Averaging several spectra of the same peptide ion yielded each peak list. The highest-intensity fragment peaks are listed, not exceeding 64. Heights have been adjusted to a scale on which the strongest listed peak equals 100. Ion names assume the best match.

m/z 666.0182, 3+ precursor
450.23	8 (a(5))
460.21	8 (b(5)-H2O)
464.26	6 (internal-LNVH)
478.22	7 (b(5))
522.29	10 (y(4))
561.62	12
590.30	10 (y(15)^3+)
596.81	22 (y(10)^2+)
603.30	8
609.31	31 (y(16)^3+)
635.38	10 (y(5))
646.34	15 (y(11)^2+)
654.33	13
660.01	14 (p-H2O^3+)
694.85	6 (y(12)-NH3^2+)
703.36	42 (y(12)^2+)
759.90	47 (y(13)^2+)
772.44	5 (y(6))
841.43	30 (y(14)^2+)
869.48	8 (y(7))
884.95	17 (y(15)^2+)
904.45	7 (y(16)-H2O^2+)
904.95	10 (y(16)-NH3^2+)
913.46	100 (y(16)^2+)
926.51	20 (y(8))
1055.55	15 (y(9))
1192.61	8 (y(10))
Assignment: GIGSYLNVHEGPHLISFR
P(correct): 0.99
Mods: none
Chemical formula: C91H138N26O25
Matched intensity: 93%
Residues whose order the peaks leave open: G1-I2, I15-R18

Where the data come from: Material from Zea mays was analysed. The technique used to fragment the peptides was CID.